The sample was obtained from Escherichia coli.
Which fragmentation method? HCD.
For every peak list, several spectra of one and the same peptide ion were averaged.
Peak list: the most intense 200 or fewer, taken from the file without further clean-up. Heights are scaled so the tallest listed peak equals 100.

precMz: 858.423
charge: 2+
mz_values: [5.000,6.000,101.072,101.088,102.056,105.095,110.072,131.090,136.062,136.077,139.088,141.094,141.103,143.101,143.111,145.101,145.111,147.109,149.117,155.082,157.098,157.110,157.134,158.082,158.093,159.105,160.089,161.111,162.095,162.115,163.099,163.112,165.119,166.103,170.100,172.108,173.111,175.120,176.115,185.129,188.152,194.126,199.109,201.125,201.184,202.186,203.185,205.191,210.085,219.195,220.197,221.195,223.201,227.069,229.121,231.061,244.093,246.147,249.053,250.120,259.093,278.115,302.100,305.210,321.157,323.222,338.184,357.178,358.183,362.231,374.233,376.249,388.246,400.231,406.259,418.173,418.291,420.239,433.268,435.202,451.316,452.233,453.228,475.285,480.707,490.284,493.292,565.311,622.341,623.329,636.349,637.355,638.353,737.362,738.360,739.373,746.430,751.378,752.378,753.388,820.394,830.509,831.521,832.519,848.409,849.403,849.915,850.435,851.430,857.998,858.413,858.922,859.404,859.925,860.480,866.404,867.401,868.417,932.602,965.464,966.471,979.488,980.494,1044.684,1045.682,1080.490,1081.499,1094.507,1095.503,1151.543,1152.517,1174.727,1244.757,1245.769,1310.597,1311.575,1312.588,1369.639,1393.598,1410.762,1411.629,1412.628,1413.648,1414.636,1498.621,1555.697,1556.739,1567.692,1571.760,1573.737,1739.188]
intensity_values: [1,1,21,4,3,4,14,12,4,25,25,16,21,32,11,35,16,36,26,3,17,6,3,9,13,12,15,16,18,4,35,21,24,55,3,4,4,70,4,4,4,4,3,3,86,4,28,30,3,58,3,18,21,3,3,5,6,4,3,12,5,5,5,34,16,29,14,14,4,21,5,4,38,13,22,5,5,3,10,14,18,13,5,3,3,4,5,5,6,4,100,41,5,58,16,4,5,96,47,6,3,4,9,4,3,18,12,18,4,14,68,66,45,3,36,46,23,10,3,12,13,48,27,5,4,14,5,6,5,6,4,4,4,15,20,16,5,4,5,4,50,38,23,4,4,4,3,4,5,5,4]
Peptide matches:
  (+304.21)-TSEDIN(+0.98)DALNYR, probability 99%
Mods: an iTRAQ 8-plex tag on the N-terminus and deamidation on N6
Molecular formula: C65[13C]7H114N19[15N]O28
Monoisotopic mass: 1714.8317 Da
Matched intensity: 38%
Protein: Dihydroneopterin triphosphate 2'-epimerase (folX, P0AC19)
Residues whose order the peaks leave open: none
Peaks accounted for:
* 102.06 = Imm-E
* 136.08 = Imm-Y
* 157.11 = y(1)-H2O
* 158.09 = y(1)-NH3
* 175.12 = y(1)
* 302.10 = int N(+0.98)DA
* 305.21 = cleaved tag
* 321.16 = y(2)-NH3
* 338.18 = y(2)
* 406.26 = b(1)
* 435.20 = y(3)-NH3
* 452.23 = y(3)
* 453.23 = y(3) 13C
* 475.29 = b(2)-H2O
* 493.29 = b(2)
* 565.31 = y(4)
* 622.34 = b(3)
* 636.35 = y(5)
* 637.36 = y(5) 13C
* 638.35 = y(5) 13C2
* 737.36 = b(4)
* 738.36 = b(4) 13C
* 739.37 = b(4) 13C2
* 751.38 = y(6)
* 752.38 = y(6) 13C
* 753.39 = y(6) 13C2
* 848.41 = y(7)-H2O
* 849.40 = parent-H2O++
* 849.92 = parent-H2O++ 13C
* 850.44 = b(5)
* 851.43 = b(5) 13C
* 866.40 = y(7)
* 867.40 = y(7) 13C
* 868.42 = y(7) 13C2
* 965.46 = b(6)
* 966.47 = b(6) 13C
* 979.49 = y(8)
* 980.49 = y(8) 13C
* 1080.49 = b(7)
* 1081.50 = b(7) 13C
* 1094.51 = y(9)
* 1095.50 = y(9) 13C
* 1151.54 = b(8)
* 1310.60 = y(11)